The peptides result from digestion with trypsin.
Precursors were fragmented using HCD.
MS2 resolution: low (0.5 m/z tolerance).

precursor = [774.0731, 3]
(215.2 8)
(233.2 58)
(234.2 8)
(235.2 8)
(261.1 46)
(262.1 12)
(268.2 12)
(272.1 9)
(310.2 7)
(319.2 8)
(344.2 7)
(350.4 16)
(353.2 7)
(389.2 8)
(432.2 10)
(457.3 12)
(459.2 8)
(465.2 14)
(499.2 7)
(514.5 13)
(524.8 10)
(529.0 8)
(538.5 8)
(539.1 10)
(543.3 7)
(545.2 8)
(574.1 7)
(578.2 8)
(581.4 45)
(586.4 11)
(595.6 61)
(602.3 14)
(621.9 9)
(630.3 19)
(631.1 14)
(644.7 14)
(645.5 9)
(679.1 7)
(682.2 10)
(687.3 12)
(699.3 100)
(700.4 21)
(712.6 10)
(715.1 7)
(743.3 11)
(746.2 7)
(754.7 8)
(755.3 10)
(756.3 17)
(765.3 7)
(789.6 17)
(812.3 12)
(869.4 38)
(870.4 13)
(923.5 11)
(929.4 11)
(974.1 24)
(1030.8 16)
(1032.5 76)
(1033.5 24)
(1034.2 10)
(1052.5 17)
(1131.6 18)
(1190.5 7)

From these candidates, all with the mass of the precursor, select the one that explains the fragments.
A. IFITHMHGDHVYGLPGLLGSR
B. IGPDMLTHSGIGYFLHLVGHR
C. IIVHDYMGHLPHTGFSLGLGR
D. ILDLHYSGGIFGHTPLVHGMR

A, peptide IFITHMHGDHVYGLPGLLGSR. Matches (b and y ions) = 21 for A, 5 for B, 4 for C and 3 for D.

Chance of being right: 0.99
Marked peaks: {"a2": 233.2, "b2": 261.1, "y2": 262.1, "y3": 319.2, "y7^2": 350.4, "y4": 432.2, "b4-H2O": 457.3, "y5": 545.2, "b10-H2O^2": 586.4, "b10^2": 595.6, "y6": 602.3, "b11^2": 644.7, "y19^3 or b19^3": 687.3, "y7": 699.3, "y7 M+1": 700.4, "b6": 743.3, "b13^2": 755.3, "y15^2": 789.6, "y8": 812.3, "y9": 869.4, "y9 M+1": 870.4, "y17^2": 923.5, "y18^2": 974.1, "y19^2": 1030.8, "y10": 1032.5, "y10 M+1": 1033.5, "b9": 1052.5, "y11": 1131.6}